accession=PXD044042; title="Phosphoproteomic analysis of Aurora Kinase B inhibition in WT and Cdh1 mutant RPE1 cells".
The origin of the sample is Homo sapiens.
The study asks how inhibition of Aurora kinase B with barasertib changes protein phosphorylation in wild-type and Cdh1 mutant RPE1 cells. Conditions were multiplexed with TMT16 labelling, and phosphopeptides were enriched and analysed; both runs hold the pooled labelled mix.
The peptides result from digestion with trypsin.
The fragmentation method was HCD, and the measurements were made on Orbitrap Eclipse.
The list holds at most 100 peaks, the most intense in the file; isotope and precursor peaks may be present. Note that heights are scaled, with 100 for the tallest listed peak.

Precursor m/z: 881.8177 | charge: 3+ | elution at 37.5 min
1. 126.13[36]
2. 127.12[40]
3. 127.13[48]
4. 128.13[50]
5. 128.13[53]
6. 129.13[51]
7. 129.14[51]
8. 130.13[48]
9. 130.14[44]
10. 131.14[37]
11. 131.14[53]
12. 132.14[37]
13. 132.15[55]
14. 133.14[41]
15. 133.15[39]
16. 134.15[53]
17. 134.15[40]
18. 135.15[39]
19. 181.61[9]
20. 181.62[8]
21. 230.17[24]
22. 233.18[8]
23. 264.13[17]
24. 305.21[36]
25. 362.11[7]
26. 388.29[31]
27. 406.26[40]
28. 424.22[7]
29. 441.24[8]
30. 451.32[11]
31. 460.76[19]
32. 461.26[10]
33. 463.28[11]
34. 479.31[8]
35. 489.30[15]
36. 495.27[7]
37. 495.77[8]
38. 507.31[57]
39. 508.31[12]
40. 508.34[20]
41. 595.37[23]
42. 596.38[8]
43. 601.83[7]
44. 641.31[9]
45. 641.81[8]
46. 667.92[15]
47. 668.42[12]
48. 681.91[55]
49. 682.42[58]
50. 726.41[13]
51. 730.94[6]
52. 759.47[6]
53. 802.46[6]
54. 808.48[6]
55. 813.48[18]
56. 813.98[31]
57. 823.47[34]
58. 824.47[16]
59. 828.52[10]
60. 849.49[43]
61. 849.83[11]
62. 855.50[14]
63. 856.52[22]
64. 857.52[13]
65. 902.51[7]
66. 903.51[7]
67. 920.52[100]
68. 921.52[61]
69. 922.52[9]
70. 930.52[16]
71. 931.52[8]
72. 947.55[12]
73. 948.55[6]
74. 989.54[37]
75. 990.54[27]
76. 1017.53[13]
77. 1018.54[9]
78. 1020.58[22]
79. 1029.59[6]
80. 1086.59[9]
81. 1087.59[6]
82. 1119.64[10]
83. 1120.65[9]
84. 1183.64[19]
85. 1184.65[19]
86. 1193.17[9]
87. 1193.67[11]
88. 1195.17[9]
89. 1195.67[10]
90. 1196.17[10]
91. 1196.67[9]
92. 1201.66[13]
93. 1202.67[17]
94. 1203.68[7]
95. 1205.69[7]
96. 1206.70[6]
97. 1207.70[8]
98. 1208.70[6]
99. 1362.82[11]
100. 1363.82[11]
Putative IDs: {"[+304.2071]-TTPPTQK[+304.2071]PPS[+79.9663]PPMSGK[+304.2071]": "99%"}
Molecular formula: C96[13C]21H195N22[15N]6O35PS | Share of listed intensity explained: 79% | Order not fixed by the main ion series: P3-T5, P8-S10
Annotation:
451.32: y1
508.34: y2
595.37: y3
726.41: y4
823.47: y5
920.52: y6
460.76: y6(2+)
641.31: y9(2+)
406.26: b1
507.31: b2
802.46: b5
930.52: b6
1362.82: b7
681.91: b7(2+)
902.51: y6-H2O
989.54: y7-H3PO4
495.27: y7-H3PO4(2+)
1086.59: y8-H3PO4
1183.64: y9-H3PO4
808.48: y10-H3PO4(2+)
489.30: b2-H2O
813.48: b10-H3PO4(2+)
479.31: a2
362.11: PPS[+79.9663] internal
424.22: PPTQ internal
759.47: PTQK[+304.2071] internal
856.52: PPTQK[+304.2071] internal
305.21: intact tag
126.13: reporter ion
127.12: reporter ion
127.13: reporter ion
128.13: reporter ion
128.13: reporter ion
129.13: reporter ion
129.14: reporter ion
130.13: reporter ion
130.14: reporter ion
131.14: reporter ion
131.14: reporter ion
132.14: reporter ion
132.15: reporter ion
133.14: reporter ion
133.15: reporter ion
134.15: reporter ion
134.15: reporter ion
135.15: reporter ion
461.26: y6(2+) 13C
508.31: b2 13C
596.38: y3 13C
641.81: y9(2+) 13C
682.42: b7(2+) 13C
813.98: b10-H3PO4(2+) 13C
824.47: y5 13C
857.52: PPTQK[+304.2071] internal 13C
903.51: y6-H2O 13C
921.52: y6 13C
922.52: y6 13C2
931.52: b6 13C
990.54: y7-H3PO4 13C
1087.59: y8-H3PO4 13C
1184.65: y9-H3PO4 13C
1363.82: b7 13C